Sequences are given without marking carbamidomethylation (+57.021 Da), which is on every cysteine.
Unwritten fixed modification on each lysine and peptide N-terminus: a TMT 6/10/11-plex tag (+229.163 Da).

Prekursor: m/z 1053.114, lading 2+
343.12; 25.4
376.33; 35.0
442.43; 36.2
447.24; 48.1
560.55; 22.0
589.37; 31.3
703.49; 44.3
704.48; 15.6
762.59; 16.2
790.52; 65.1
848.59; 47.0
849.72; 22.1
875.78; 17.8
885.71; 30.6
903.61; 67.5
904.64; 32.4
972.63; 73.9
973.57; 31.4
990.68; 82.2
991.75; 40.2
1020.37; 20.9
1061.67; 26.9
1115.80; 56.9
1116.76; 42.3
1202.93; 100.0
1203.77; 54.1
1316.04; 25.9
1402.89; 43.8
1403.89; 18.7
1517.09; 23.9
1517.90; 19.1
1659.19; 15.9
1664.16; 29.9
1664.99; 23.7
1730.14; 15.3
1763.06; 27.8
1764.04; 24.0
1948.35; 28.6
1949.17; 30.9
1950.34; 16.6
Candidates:
1. IVFNSLSAPVCQIAK	very strong, 99%
Share of listed intensity explained: 91% | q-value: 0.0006 | Protein: Uncharacterized protein (PCAL00307_LOCUS4176, A0A7S3ZNC5) | Residues the ladder does not order: P9-V10, C11-Q12
Annotation: 376.33: y1+, 447.24: y2+, 560.55: y3+, 848.59: y5+, 1115.80: y8+, 1202.93: y9+, 1316.04: y10+, 1402.89: y11+, 1517.09: y12+, 1664.16: y13+, 1763.06: y14+, 442.43: b2+, 589.37: b3+, 703.49: b4+, 790.52: b5+, 903.61: b6+, 990.68: b7+, 1061.67: b8+, 1659.19: b13+, 1730.14: b14+, 885.71: b6-H2O+, 972.63: b7-H2O+, 762.59: a5+, 875.78: a6+, 704.48: b4+ isotope, 849.72: y5+ isotope, 904.64: b6+ isotope, 973.57: b7-H2O+ isotope, 991.75: b7+ isotope, 1116.76: y8+ isotope, 1203.77: y9+ isotope, 1403.89: y11+ isotope, 1517.90: y12+ isotope, 1664.99: y13+ isotope, 1764.04: y14+ isotope

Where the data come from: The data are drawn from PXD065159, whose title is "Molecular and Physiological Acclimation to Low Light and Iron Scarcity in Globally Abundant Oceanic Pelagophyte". The sample analysed here came from Pelagomonas calceolata. Cell pellets lysed, proteins reduced, alkylated, trypsin digested, C18 desalted, TMT10plex labelled with pooled reference channels, five sets fractionated by high-pH C18 and analysed on an LTQ Orbitrap Velos. Conditions of this sample: strain: CCMP1756; material: cells; medium: Aquil synthetic seawater; mixed conditions: iron replete, deplete and resupply at high and low light, day and night, plus pooled reference; fraction: 4. The sample was digested using trypsin. For these measurements the instrument was LTQ Orbitrap Velos and fragmentation was done by CID. Low-resolution MS/MS; allow 0.5 m/z on fragment masses.